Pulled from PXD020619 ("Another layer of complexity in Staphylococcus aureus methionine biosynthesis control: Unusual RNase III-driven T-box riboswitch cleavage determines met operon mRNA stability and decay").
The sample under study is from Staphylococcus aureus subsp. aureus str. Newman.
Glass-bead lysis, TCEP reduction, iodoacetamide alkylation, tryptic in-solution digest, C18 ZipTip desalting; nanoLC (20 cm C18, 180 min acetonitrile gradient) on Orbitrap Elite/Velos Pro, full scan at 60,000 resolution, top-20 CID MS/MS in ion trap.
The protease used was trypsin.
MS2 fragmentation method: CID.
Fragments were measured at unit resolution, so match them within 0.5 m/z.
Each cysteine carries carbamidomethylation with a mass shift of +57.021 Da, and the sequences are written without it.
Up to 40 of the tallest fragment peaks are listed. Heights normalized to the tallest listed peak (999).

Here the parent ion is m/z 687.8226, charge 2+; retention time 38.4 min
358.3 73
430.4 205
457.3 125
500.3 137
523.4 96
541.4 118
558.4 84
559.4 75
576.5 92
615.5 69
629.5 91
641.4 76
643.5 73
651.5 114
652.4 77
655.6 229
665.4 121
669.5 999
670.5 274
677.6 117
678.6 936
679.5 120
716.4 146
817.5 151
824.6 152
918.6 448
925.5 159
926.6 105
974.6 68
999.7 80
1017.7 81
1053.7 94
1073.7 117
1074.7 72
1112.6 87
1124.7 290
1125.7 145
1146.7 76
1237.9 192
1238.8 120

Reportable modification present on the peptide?
Yes. The peptide carries the following: a heavy SILAC label on K12.

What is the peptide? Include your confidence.
IDEVTTSEEDTK[Label:13C(6)15N(2)]
Confidence in the match: 99%
Runners-up: none close

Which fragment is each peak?
- 358.3: b3
- 457.3: b4
- 500.3: y4
- 558.4: b5
- 629.5: y5
- 641.4: b6-H2O
- 678.6: precursor-H2O²⁺
- 716.4: y6
- 817.5: y7
- 918.6: y8
- 1017.7: y9
- 1146.7: y10

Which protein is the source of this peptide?
Uncharacterized protein (NWMN_1278, A0A0H3K8J2), residues 141 to 152.

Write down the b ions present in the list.
b3, b4 and b5.

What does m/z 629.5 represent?
m/z 629.5: y5, the last 5 residues (EEDTK), charge 1+.

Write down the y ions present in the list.
y4, y5, y6, y7, y8, y9 and y10.